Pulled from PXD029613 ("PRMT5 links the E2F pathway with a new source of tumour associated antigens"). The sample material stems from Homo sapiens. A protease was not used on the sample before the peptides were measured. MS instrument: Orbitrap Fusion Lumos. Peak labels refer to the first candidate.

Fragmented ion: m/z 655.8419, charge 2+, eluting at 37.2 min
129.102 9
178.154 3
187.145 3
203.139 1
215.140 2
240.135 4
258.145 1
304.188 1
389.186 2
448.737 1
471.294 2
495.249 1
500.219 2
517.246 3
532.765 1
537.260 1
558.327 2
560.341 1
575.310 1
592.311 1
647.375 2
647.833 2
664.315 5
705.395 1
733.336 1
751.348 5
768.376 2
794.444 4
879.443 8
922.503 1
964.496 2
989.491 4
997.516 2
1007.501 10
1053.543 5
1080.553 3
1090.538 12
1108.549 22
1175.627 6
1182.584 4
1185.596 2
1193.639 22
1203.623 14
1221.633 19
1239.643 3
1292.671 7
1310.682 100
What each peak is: y2 = 203.14 | y3 = 304.19 | y5 = 560.34 | y6 = 647.38 | y7 = 794.44 | y8 = 922.50 | y9 = 1053.54 | y10 = 1182.58 | b2 = 258.15 | b3 = 389.19 | b4 = 517.25 | b5 = 664.32 | b6 = 751.35 | b7 = 879.44 | b8 = 1007.50 | b9 = 1108.55 | b10 = 1221.63 | b2-18 = 240.14 | b4-17 = 500.22 | b6-18 = 733.34 | b8-18 = 989.49 | b8-18^2+ = 495.25 | b9-18 = 1090.54 | b10-18 = 1203.62 | a9 = 1080.55 | a10 = 1193.64 | p = 1310.68 | int. TI-28 = 187.15 | int. TI = 215.14 | int. KQTI = 471.29
Rank 1: KEMQFSKQTIA
Certainty: almost certain, 99%
Chemical formula: C57H95N15O18S
Monoisotopic mass: 1309.6700 Da
Intensity explained: 85%
Protein: Centromere protein S (CENPS, Q8N2Z9)
Protein positions: 38-48
Organism: Homo sapiens
Neutral mass: 1309.669 Da